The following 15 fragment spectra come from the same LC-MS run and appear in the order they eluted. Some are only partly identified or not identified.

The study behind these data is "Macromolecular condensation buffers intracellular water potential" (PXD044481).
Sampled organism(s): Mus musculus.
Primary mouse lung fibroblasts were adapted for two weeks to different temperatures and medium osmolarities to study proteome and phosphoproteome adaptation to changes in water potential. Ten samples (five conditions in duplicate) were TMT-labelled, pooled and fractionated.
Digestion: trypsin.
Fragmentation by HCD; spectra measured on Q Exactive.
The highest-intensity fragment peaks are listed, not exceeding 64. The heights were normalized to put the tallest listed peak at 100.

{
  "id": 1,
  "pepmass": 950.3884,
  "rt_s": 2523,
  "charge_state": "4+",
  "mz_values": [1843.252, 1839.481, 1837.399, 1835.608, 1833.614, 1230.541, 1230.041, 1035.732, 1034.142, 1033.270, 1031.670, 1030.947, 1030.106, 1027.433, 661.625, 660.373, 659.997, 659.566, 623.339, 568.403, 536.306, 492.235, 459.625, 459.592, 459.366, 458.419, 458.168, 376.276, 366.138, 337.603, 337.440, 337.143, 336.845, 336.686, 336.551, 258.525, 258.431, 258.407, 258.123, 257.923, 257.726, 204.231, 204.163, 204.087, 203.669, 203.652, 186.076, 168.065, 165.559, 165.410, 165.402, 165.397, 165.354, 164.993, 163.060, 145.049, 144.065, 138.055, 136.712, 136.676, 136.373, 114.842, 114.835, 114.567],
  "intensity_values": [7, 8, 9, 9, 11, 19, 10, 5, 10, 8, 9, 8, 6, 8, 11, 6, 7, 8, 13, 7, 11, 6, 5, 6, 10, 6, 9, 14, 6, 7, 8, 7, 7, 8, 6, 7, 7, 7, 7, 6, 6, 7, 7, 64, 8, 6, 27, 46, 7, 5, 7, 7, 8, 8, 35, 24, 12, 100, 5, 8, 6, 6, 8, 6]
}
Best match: no peptide assigned

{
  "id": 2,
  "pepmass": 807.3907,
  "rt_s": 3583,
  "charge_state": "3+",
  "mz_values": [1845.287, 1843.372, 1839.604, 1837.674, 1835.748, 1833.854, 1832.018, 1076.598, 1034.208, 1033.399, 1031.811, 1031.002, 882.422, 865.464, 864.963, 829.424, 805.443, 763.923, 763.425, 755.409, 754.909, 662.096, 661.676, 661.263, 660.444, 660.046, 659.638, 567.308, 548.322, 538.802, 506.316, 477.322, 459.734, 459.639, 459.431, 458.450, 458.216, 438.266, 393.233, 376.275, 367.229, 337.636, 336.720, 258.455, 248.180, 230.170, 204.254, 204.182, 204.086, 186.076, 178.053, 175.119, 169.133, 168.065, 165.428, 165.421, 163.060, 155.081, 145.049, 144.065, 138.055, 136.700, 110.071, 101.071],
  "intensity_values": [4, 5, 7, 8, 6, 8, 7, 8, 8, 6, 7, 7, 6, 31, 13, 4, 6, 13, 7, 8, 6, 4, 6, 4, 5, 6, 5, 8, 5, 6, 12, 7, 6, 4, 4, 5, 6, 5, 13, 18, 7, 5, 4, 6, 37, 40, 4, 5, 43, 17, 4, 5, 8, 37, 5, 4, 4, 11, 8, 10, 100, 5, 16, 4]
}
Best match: [TMT6plex]-YIHEN[Glycan:HexNAc2Hex3]YTK[TMT6plex] selected as M+2
Certainty: 0.90
Peak assignments:
- Imm-H, 110.071
- HexNAc fragment, 138.055
- HexNAc fragment, 144.065
- HexNAc-2H2O, 168.065
- HexNAc-H2O, 186.076
- HexNAc, 204.086
- whole tag, 230.170
- y1, 376.275
- b1, 393.233
- y2, 477.322
- b2, 506.316
- y7^2+, 567.308
- Y0^2+, 763.425
- Y0^2+ isotope, 763.923
- Y1^2+, 864.963
- y5-H2O, 865.464

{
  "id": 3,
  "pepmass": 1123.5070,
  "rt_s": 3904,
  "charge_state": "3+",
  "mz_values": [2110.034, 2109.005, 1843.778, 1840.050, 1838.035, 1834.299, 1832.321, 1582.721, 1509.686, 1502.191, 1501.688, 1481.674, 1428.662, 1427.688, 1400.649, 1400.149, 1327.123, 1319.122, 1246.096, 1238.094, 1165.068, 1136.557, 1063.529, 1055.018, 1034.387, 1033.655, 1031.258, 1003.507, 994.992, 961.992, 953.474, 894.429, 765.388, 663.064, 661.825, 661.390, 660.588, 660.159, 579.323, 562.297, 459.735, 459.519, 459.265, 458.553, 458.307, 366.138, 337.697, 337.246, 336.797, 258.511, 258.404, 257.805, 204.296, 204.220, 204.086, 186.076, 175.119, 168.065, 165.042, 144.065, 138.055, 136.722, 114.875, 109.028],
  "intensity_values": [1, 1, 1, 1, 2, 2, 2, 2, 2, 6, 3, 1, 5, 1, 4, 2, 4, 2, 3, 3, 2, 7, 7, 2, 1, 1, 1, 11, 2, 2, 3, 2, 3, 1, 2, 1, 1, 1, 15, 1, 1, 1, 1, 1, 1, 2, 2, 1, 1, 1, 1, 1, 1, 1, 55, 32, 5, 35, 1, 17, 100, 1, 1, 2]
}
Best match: [TMT6plex]-AN[Glycan:HexNAc4Hex3Fuc1]ESRLEEADQLYR selected as M+1
Certainty: 0.90
Peak assignments:
- HexNAc fragment, 138.055
- HexNAc fragment, 144.065
- HexNAc-2H2O, 168.065
- y1, 175.119
- HexNAc-H2O, 186.076
- HexNAc, 204.086
- HexHexNAc, 366.138
- y4-NH3, 562.297
- y4, 579.323
- y6, 765.388
- y7, 894.429
- Y0^2+, 961.992
- Y1^2+, 1063.529
- y9, 1136.557
- Y2^2+, 1165.068
- Y2+Fuc^2+, 1238.094
- Y3^2+, 1246.096
- Y4^2+, 1327.123

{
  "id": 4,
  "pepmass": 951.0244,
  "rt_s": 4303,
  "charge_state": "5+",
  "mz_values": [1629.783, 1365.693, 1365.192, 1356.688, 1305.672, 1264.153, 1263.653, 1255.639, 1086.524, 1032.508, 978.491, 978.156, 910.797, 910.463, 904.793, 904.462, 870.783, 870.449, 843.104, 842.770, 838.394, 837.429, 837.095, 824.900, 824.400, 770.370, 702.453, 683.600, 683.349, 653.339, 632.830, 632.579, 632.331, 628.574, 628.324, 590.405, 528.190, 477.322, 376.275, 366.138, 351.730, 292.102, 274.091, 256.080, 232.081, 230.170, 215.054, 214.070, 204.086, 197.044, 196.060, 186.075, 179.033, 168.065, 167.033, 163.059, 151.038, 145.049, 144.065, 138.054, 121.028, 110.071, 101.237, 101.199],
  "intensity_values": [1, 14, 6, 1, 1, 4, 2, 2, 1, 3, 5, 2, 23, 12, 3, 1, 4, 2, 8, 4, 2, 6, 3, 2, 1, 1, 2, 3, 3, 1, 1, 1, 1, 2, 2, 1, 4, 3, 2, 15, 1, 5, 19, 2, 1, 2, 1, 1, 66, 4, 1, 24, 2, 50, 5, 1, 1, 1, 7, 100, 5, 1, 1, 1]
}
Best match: [TMT6plex]-K[TMT6plex]DTC[Carbamidomethyl]AQEC[Carbamidomethyl]SHFNLTK[TMT6plex] carrying about 2223 Da of N-glycan of unsettled composition, taking the precursor as the M+2 isotope peak
Certainty: 0.90
Peak assignments:
- Imm-H, 110.071
- HexNAc fragment, 138.054
- HexNAc fragment, 144.065
- HexNAc-2H2O, 168.065
- HexNAc-H2O, 186.075
- HexNAc, 204.086
- whole tag, 230.170
- b2^2+, 351.730
- HexHexNAc, 366.138
- y1, 376.275
- y2, 477.322
- Hex2HexNAc, 528.190
- y3, 590.405
- Y0^4+, 632.331
- Y0^4+ isotope, 632.579
- Y0^4+ 2nd isotope, 632.830
- b2, 702.453
- b10^2+, 838.394
- Y0^3+, 842.770
- Y0^3+ isotope, 843.104
- Y1^3+, 910.463
- Y1^3+ isotope, 910.797
- Y2^3+, 978.156
- Y2^3+ isotope, 978.491
- Y0^2+, 1263.653
- Y0^2+ isotope, 1264.153
- Y1^2+, 1365.192
- Y1^2+ isotope, 1365.693

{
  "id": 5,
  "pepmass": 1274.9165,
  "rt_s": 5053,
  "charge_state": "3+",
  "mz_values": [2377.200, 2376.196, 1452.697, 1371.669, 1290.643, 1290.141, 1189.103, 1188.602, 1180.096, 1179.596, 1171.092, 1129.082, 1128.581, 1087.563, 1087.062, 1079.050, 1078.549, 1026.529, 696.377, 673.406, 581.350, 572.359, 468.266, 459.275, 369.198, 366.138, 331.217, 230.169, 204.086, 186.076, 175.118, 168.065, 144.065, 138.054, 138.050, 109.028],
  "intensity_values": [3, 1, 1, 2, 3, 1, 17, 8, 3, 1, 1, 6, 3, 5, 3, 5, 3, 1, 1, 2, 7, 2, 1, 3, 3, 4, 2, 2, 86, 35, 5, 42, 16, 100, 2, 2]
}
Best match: [TMT6plex]-TQLTC[Carbamidomethyl]SLNSSGVDIVGHR with an N-glycan of about 1648 Da, composition not settled, taking the precursor as the M+2 isotope peak
Certainty: 0.90
Peak assignments:
- HexNAc fragment, 138.054
- HexNAc fragment, 144.065
- HexNAc-2H2O, 168.065
- y1, 175.118
- HexNAc-H2O, 186.076
- HexNAc, 204.086
- whole tag, 230.169
- b1, 331.217
- HexHexNAc, 366.138
- y3, 369.198
- b2, 459.275
- y4, 468.266
- b3, 572.359
- y5, 581.350
- b4, 673.406
- y6, 696.377
- y10, 1026.529
- Y0^2+, 1087.062
- Y0^2+ isotope, 1087.563
- Y1^2+, 1188.602
- Y1^2+ isotope, 1189.103
- Y2^2+, 1290.141
- Y2^2+ isotope, 1290.643
- Y1, 2376.196
- Y1 isotope, 2377.200

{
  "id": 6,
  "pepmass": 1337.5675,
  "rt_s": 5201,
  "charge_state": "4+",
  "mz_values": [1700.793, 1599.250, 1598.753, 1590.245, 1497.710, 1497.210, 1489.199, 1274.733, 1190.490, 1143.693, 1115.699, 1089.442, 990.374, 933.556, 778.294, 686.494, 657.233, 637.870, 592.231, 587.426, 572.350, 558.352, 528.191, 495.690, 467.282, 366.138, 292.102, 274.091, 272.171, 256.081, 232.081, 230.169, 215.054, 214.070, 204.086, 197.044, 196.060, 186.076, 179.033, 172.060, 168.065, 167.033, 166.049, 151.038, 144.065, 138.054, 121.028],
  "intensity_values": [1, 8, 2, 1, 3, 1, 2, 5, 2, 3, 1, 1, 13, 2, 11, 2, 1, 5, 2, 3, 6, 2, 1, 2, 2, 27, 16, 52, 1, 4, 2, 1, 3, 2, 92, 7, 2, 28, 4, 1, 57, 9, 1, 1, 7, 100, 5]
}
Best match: [TMT6plex]-K[TMT6plex]VSC[Carbamidomethyl]PIMPC[Carbamidomethyl]SNATVPDGEC[Carbamidomethyl]C[Carbamidomethyl]PR, glycosylated (about 2353 Da of glycan, composition uncertain), taking the precursor as the M+1 isotope peak
Certainty: 0.90
Peak assignments:
- HexNAc fragment, 138.054
- HexNAc fragment, 144.065
- HexNAc-2H2O, 168.065
- HexNAc-H2O, 186.076
- HexNAc, 204.086
- whole tag, 230.169
- y2, 272.171
- HexHexNAc, 366.138
- b4^2+, 467.282
- y8^2+, 495.690
- Hex2HexNAc, 528.191
- b6^2+, 572.350
- b1, 587.426
- y4, 592.231
- b7^2+, 637.870
- b2, 686.494
- y6, 778.294
- b4, 933.556
- y8, 990.374
- y9, 1089.442
- a6, 1115.699
- b6, 1143.693
- y10, 1190.490
- b7, 1274.733
- Y0^2+, 1497.210
- Y0^2+ isotope, 1497.710
- Y1^2+, 1598.753
- Y1^2+ isotope, 1599.250

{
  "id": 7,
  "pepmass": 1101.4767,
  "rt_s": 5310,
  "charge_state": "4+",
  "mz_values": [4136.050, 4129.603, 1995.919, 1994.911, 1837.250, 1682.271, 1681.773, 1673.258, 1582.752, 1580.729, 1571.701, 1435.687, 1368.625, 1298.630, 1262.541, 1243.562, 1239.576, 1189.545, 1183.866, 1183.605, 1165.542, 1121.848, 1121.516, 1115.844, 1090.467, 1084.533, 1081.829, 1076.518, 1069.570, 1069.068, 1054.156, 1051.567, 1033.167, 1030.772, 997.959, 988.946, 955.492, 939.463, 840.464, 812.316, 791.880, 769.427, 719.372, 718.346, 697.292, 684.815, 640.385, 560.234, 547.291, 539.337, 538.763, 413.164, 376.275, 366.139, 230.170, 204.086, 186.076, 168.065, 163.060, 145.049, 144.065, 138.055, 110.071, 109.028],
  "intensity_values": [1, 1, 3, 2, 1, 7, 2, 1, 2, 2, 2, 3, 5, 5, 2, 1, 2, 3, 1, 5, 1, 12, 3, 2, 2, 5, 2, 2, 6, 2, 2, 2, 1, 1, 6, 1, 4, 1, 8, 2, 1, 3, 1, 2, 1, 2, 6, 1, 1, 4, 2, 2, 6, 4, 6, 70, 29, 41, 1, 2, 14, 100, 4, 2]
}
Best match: no peptide assigned

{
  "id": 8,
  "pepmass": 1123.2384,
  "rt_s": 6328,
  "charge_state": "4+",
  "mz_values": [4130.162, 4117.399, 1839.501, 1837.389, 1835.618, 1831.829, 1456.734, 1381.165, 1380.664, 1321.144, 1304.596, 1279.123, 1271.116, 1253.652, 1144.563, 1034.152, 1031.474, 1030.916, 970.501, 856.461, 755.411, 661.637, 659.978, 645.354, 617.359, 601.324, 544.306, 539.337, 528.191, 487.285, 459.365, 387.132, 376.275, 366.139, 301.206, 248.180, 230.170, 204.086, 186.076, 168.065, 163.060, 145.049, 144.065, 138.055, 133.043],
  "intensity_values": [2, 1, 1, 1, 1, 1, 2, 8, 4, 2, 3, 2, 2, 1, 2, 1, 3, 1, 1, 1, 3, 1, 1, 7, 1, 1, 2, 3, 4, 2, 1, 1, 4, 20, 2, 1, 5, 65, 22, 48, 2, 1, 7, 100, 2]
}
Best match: [TMT6plex]-AWGTPC[Carbamidomethyl]ELC[Carbamidomethyl]PSVNTSEYK[TMT6plex] with an N-glycan of about 1931 Da, composition not settled, taking the precursor as the M+2 isotope peak
Certainty: 0.90
Peak assignments:
- Imm-C(cam), 133.043
- HexNAc fragment, 138.055
- HexNAc fragment, 144.065
- HexNAc-2H2O, 168.065
- HexNAc-H2O, 186.076
- HexNAc, 204.086
- whole tag, 230.170
- b1, 301.206
- HexHexNAc, 366.139
- y1, 376.275
- int PC[Carbamidomethyl]E, 387.132
- b2, 487.285
- Hex2HexNAc, 528.191
- y2, 539.337
- b3, 544.306
- a4, 617.359
- b4, 645.354
- y4, 755.411
- y5, 856.461
- y6, 970.501
- b7, 1031.474
- b8, 1144.563
- y9, 1253.652
- Y0^2+, 1279.123
- b9, 1304.596
- Y1^2+, 1380.664
- Y1^2+ isotope, 1381.165

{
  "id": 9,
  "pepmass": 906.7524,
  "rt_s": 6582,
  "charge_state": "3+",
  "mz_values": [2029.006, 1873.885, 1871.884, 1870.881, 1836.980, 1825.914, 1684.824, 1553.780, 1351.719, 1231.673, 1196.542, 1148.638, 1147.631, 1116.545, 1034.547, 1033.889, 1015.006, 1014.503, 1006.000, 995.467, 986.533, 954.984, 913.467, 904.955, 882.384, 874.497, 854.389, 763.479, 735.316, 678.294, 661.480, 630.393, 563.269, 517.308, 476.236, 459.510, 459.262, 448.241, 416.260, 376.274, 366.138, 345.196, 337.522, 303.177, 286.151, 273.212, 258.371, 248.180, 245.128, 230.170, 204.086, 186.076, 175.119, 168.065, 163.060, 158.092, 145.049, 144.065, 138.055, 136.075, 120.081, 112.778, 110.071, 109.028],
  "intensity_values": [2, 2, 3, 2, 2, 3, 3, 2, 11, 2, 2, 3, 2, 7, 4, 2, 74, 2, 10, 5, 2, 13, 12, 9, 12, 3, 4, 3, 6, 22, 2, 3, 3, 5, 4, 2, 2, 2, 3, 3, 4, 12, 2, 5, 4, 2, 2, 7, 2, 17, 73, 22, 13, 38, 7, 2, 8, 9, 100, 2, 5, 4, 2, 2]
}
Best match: [TMT6plex]-DMSDGFISN[Glycan:HexNAc2Hex3]LTIQR
Certainty: 0.90
Peak assignments:
- Imm-F, 120.081
- HexNAc fragment, 138.055
- HexNAc fragment, 144.065
- y1-NH3, 158.092
- HexNAc-2H2O, 168.065
- y1, 175.119
- HexNAc-H2O, 186.076
- HexNAc, 204.086
- whole tag, 230.170
- y2-NH3, 286.151
- y2, 303.177
- b1, 345.196
- HexHexNAc, 366.138
- y3, 416.260
- a2, 448.241
- b2, 476.236
- y4, 517.308
- b3, 563.269
- y5, 630.393
- b4, 678.294
- b5, 735.316
- a6, 854.389
- b6, 882.384
- Y0^2+, 913.467
- b7, 995.467
- Y1^2+, 1015.006
- Y2^2+, 1116.545
- y10, 1148.638
- b9, 1196.542
- Y0, 1825.914
- Y1, 2029.006

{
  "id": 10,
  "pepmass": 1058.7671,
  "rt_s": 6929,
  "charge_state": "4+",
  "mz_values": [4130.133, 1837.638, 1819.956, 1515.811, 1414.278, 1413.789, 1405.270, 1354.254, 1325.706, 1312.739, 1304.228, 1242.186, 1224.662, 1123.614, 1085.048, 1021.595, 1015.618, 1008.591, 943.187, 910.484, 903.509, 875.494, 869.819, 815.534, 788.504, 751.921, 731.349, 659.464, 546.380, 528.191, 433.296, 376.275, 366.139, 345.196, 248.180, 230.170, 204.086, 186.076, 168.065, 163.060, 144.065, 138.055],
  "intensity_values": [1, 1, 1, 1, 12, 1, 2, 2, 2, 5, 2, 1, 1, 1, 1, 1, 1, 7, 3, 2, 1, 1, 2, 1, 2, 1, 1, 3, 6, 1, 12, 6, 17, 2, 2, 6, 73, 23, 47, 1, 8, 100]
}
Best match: [TMT6plex]-DIK[TMT6plex]EAGNITTDGYEILGK[TMT6plex] carrying about 1607 Da of N-glycan of unsettled composition, taking the precursor as the M+1 isotope peak
Certainty: 0.90
Peak assignments:
- HexNAc fragment, 138.055
- HexNAc fragment, 144.065
- HexNAc-2H2O, 168.065
- HexNAc-H2O, 186.076
- HexNAc, 204.086
- whole tag, 230.170
- b1, 345.196
- HexHexNAc, 366.139
- y1, 376.275
- y2, 433.296
- Hex2HexNAc, 528.191
- y3, 546.380
- y4, 659.464
- y5, 788.504
- b3, 815.534
- Y0^3+, 875.494
- Y1^3+, 943.187
- y7, 1008.591
- b5, 1015.618
- y8, 1123.614
- y9, 1224.662
- Y0^2+, 1312.739
- y10, 1325.706
- Y1^2+, 1414.278
- Y2^2+, 1515.811
- b13-NH3, 1819.956

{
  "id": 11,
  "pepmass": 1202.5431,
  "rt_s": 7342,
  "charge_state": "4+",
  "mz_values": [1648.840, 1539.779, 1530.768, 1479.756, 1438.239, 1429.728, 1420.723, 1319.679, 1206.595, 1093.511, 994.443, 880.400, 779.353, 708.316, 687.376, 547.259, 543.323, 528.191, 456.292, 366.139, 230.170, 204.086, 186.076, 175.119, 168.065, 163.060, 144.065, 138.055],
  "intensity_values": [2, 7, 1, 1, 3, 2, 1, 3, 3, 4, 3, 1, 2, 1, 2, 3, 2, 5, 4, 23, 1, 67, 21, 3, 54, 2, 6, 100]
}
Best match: not identified

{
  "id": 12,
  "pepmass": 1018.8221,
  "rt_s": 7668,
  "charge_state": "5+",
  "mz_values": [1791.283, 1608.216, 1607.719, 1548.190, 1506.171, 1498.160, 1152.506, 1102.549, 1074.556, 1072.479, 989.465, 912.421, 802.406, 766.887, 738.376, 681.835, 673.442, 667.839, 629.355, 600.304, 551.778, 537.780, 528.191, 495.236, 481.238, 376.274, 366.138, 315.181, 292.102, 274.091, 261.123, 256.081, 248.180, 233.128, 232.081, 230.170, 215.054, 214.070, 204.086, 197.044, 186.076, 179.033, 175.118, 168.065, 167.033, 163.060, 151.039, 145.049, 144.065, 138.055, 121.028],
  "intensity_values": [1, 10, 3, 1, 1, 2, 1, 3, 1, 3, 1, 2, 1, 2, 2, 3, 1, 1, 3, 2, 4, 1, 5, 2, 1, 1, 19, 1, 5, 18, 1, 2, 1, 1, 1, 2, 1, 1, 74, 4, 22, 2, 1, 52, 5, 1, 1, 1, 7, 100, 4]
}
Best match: [TMT6plex]-GRADEC[Carbamidomethyl]ALPYLGATC[Carbamidomethyl]YC[Carbamidomethyl]DLFC[Carbamidomethyl]NR plus an N-glycan near 2077 Da; its composition is open, taking the precursor as the M+2 isotope peak
Certainty: 0.90
Peak assignments:
- HexNAc fragment, 138.055
- HexNAc fragment, 144.065
- HexNAc-2H2O, 168.065
- y1, 175.118
- HexNAc-H2O, 186.076
- HexNAc, 204.086
- whole tag, 230.170
- int PY-CO, 233.128
- int PY, 261.123
- b4^2+, 315.181
- HexHexNAc, 366.138
- b7^2+, 495.236
- Hex2HexNAc, 528.191
- b8^2+, 551.778
- b9^2+, 600.304
- b4, 629.355
- b10^2+, 681.835
- b11^2+, 738.376
- b12^2+, 766.887
- b13^2+, 802.406
- b7, 989.465
- a8, 1074.556
- b8, 1102.549
- Y0^2+, 1506.171
- Y1^2+, 1607.719
- Y1^2+ isotope, 1608.216

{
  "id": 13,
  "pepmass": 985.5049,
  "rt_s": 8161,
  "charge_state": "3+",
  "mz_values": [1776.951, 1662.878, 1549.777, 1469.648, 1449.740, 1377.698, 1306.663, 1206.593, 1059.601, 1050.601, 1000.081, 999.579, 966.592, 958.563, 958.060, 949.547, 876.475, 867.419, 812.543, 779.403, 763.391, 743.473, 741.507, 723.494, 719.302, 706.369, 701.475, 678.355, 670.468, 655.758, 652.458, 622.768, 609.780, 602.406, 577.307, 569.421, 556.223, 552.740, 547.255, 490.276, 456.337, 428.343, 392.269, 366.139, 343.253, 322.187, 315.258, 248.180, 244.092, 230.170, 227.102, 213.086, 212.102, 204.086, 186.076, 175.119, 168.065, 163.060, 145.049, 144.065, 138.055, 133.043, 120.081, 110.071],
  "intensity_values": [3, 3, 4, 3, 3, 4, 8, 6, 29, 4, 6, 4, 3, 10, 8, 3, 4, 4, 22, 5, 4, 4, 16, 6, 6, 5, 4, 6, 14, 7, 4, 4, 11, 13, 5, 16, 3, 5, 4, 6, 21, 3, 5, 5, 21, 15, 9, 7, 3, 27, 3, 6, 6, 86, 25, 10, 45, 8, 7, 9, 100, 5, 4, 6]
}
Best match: [TMT6plex]-LLLTAAPNLTTSPAFR, glycosylated (about 1038 Da of glycan, composition uncertain), taking the precursor as the M+1 isotope peak
Certainty: 0.90
Peak assignments:
- Imm-F, 120.081
- HexNAc fragment, 138.055
- HexNAc fragment, 144.065
- HexNAc-2H2O, 168.065
- y1, 175.119
- HexNAc-H2O, 186.076
- HexNAc, 204.086
- int PN, 212.102
- whole tag, 230.170
- a1, 315.258
- y2, 322.187
- b1, 343.253
- HexHexNAc, 366.139
- a2, 428.343
- b2, 456.337
- y4, 490.276
- b3, 569.421
- y5, 577.307
- b4-H2O, 652.458
- b4, 670.468
- y6, 678.355
- b5-H2O, 723.494
- b5, 741.507
- y7, 779.403
- b6, 812.543
- Y0^2+, 958.060
- Y0^2+ isotope, 958.563
- Y1^2+, 1059.601

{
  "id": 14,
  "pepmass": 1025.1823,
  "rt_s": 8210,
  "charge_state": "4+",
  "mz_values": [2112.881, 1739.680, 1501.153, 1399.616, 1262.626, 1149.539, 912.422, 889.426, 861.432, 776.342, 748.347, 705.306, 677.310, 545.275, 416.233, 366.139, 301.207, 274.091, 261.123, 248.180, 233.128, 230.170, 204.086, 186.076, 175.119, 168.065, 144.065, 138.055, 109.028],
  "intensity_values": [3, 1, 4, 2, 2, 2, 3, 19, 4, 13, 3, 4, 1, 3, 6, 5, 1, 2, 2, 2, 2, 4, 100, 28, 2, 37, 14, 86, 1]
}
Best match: [TMT6plex]-ADEC[Carbamidomethyl]ALPYLGATC[Carbamidomethyl]YC[Carbamidomethyl]DLFC[Carbamidomethyl]N[Glycan:HexNAc4Hex3]R selected as M+1
Certainty: 0.90
Peak assignments:
- HexNAc fragment, 138.055
- HexNAc fragment, 144.065
- HexNAc-2H2O, 168.065
- y1, 175.119
- HexNAc-H2O, 186.076
- HexNAc, 204.086
- whole tag, 230.170
- int PY-CO, 233.128
- int PY, 261.123
- b1, 301.207
- HexHexNAc, 366.139
- b2, 416.233
- b3, 545.275
- a4, 677.310
- b4, 705.306
- a5, 748.347
- b5, 776.342
- a6, 861.432
- b6, 889.426
- b8, 1149.539
- b9, 1262.626
- Y0^2+, 1399.616
- Y1^2+, 1501.153

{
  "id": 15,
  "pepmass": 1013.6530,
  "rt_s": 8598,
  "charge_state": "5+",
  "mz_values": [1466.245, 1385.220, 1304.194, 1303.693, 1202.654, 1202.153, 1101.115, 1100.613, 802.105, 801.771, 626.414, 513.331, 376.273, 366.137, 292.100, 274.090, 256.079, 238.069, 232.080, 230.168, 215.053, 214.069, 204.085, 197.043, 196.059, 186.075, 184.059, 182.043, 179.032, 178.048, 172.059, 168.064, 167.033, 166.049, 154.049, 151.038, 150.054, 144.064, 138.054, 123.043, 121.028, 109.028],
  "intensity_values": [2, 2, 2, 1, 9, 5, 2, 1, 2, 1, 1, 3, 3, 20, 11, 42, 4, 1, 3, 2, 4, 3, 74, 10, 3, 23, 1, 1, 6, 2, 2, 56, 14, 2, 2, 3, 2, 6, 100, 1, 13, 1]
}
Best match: [TMT6plex]-GLGFNLTELAEAEIHK[TMT6plex] plus an N-glycan near 2864 Da; its composition is open
Certainty: 0.90
Peak assignments:
- HexNAc fragment, 138.054
- HexNAc fragment, 144.064
- HexNAc-2H2O, 168.064
- HexNAc-H2O, 186.075
- HexNAc, 204.085
- whole tag, 230.168
- HexHexNAc, 366.137
- y1, 376.273
- y2, 513.331
- y3, 626.414
- Y1^3+, 801.771
- Y1^3+ isotope, 802.105
- Y0^2+, 1100.613
- Y0^2+ isotope, 1101.115
- Y1^2+, 1202.153
- Y1^2+ isotope, 1202.654
- Y2^2+, 1303.693
- Y2^2+ isotope, 1304.194